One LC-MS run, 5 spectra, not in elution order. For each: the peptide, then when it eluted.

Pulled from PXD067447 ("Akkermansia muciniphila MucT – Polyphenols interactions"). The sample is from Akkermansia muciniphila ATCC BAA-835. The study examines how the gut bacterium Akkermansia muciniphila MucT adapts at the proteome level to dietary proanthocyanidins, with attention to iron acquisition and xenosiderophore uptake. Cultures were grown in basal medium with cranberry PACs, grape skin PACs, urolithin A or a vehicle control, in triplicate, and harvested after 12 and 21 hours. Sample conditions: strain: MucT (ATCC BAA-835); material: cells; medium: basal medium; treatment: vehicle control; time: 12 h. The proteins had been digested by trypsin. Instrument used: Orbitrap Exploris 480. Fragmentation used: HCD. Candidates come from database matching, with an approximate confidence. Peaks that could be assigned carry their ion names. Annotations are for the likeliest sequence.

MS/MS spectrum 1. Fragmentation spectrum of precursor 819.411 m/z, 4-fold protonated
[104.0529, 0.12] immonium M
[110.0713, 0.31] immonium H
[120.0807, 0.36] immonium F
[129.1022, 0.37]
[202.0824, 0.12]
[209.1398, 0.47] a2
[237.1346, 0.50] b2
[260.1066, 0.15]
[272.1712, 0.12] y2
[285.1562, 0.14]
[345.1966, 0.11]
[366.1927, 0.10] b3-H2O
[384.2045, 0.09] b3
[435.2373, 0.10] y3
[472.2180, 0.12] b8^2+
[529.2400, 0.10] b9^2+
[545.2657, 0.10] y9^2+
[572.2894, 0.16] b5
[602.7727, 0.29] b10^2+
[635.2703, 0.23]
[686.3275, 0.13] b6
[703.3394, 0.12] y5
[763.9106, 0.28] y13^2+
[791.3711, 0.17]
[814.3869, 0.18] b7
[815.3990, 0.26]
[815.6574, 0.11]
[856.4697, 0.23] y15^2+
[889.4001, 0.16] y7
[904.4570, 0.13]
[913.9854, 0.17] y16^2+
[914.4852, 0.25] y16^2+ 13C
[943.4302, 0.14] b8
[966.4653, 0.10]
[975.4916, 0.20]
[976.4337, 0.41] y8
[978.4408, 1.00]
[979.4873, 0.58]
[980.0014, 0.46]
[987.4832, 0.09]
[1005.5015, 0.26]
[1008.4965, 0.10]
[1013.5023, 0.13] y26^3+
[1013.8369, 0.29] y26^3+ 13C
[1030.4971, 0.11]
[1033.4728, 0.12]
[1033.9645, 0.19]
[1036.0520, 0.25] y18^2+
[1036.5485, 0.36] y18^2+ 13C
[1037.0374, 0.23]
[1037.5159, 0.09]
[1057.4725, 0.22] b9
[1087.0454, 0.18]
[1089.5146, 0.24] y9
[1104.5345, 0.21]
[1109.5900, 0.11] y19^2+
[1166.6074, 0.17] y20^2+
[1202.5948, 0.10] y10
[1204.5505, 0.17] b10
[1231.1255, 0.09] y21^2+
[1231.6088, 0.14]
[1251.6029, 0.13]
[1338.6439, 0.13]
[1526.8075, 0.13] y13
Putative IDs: {"HVFSTNQENFLMDGKPVKIISGEMHYPR": "99%"}
RT: 30.8 min

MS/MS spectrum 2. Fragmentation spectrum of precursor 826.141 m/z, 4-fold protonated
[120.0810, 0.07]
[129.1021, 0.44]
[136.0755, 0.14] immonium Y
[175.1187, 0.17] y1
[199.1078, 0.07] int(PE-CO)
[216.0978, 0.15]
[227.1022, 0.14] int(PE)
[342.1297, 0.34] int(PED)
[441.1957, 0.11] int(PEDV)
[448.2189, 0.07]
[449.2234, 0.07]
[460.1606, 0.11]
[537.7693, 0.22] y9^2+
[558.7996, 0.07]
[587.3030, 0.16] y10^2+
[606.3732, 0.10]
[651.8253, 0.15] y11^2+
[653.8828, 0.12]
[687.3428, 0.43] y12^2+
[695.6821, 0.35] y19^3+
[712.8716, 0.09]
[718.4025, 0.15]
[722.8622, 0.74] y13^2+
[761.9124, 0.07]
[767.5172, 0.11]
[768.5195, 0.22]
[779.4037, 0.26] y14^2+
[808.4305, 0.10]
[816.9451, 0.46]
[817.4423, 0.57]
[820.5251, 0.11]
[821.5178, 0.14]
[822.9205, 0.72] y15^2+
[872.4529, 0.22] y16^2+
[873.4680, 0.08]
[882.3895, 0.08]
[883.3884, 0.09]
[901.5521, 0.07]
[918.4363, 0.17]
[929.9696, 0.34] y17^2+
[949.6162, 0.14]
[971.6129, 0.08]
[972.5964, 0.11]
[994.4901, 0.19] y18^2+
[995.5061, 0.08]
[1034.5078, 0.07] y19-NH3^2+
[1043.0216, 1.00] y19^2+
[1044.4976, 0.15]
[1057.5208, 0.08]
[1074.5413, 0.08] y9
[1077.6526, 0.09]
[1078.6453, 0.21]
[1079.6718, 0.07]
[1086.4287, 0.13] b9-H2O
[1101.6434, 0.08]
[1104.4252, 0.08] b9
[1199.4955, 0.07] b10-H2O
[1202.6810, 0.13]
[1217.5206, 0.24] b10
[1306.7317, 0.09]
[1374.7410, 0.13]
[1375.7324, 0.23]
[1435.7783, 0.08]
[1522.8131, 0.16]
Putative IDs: {"MKNYYDDSSLPEDVSLAAEVPEEYGAPRR": "99%"}
RT: 34.7 min

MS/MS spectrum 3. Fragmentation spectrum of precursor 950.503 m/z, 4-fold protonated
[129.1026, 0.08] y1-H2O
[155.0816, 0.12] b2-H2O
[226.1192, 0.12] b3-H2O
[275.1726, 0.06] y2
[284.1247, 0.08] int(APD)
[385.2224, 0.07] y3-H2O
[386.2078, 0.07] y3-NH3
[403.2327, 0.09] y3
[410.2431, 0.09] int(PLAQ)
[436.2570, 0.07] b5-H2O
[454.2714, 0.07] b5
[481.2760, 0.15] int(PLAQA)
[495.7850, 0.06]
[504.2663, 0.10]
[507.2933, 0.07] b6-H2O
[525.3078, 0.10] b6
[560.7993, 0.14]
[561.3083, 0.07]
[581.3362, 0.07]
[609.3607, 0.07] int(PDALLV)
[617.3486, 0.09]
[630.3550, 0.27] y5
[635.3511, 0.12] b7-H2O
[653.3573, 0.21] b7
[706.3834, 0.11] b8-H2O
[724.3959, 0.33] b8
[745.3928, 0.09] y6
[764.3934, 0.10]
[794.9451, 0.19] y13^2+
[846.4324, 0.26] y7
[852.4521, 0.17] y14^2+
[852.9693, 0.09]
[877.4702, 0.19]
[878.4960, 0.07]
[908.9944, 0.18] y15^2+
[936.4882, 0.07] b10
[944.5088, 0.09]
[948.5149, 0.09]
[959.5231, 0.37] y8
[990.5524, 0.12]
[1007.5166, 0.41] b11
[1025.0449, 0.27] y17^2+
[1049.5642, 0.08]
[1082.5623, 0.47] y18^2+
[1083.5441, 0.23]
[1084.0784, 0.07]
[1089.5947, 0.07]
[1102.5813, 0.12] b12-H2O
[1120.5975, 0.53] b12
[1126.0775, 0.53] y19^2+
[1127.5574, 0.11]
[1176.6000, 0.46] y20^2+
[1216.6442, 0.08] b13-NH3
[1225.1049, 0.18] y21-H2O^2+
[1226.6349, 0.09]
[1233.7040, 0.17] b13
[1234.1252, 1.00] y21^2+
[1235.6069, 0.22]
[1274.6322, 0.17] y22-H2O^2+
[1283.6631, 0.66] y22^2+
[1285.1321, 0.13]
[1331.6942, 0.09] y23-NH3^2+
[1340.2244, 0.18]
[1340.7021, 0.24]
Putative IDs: {"ATAPLAQAPDALLVDTSDMTIDQVVRFITDNIQQK": "90%"}
RT: 56.8 min

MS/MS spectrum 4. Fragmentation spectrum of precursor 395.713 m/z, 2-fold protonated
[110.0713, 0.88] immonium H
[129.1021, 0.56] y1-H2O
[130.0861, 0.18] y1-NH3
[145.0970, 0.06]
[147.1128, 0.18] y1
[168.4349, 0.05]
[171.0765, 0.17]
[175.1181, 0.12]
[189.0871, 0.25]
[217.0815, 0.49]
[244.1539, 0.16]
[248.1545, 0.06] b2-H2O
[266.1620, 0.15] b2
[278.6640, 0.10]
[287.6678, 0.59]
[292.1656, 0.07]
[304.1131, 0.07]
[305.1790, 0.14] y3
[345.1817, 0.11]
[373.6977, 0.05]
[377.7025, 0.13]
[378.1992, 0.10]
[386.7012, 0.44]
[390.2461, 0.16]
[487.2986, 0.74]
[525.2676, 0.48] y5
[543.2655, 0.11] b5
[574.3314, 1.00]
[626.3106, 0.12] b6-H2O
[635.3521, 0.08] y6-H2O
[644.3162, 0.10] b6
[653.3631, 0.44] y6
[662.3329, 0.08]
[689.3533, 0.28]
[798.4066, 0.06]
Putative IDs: {"HKGYGTK": "99%"}
Looks chimeric with: TDSPSKR, charge 2, m/z 395.71; its peaks: y1 175.1181 | b2 217.0815 | b3 304.1131 | y3 390.2461 | y4 487.2986 | y5 574.3314
RT: 5.9 min

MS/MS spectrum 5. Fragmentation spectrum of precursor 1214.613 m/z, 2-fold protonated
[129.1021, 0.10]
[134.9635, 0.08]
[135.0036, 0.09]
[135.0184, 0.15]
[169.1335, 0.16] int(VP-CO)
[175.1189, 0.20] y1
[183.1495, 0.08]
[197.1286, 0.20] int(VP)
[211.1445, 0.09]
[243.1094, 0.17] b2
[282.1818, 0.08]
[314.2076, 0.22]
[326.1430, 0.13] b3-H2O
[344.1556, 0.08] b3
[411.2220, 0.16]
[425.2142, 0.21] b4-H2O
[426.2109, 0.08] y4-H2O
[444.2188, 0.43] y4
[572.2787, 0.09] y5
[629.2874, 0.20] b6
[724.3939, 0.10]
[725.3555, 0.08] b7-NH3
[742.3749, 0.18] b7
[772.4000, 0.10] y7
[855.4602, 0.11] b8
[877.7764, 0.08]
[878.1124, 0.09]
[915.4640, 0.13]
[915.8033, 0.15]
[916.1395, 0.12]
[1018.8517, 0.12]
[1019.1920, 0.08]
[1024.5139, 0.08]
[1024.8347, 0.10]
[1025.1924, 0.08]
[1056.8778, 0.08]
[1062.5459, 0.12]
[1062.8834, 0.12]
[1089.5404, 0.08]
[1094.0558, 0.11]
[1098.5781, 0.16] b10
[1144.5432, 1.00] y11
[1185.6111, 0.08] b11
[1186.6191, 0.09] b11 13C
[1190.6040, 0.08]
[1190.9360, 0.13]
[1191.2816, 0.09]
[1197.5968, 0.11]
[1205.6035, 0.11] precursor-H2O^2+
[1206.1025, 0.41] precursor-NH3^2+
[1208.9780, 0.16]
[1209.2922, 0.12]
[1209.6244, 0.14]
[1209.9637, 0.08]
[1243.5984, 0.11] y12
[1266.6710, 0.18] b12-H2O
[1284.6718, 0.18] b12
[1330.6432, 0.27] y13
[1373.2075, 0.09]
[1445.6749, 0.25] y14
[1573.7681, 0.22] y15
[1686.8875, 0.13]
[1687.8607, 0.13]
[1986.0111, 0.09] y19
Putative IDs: {"NQTVADIIKDSVPSGMSIQPGDR": "99%"}
RT: 37.2 min